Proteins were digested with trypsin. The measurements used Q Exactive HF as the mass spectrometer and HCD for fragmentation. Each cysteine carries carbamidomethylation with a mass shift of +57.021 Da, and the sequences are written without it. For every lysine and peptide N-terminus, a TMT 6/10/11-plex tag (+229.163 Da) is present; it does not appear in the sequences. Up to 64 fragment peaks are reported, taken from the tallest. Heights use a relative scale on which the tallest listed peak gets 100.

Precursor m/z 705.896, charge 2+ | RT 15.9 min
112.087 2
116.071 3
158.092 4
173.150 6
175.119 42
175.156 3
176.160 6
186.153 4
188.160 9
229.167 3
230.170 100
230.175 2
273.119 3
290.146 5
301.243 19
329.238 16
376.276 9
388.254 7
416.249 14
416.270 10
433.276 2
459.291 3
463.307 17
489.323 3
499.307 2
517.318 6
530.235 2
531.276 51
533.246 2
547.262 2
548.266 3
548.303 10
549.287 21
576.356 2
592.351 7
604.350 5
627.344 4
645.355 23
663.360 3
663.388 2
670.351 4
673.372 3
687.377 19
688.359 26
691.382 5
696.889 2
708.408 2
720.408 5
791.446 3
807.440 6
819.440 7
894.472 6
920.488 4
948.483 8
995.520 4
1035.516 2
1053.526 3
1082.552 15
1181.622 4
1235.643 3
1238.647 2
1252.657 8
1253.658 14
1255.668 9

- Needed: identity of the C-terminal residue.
  Lysine, i.e. K.

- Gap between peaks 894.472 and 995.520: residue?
  The spacing comes out at 101.048. That corresponds to threonine (T), residue mass 101.048.

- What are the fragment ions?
    376.276 y1
  463.307 y2
  592.351 y3
  720.408 y4
  807.440 y5
  894.472 y6
  995.520 y7
  1082.552 y8
  329.238 b1
  416.270 b2
  517.318 b3
  604.350 b4
  691.382 b5
  819.440 b6
  948.483 b7
  1035.516 b8
  499.307 b3-H2O
  673.372 b5-H2O
  301.243 a1
  489.323 a3
  576.356 a4
  663.388 a5
  791.446 a6
  920.488 a7
  696.889 p-H2O^2
  230.170 whole tag

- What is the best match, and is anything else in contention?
  VSTSSQESK - high

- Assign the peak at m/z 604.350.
  The m/z 604.350 peak is b4, meaning the first 4 residues (VSTS), charge 1+.

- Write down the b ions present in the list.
  b1, b2, b3, b4, b5, b6, b7 and b8.

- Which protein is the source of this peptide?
  Zinc finger CCCH domain-containing protein 14 (ZC3H14, Q6PJT7), residues 131 to 139.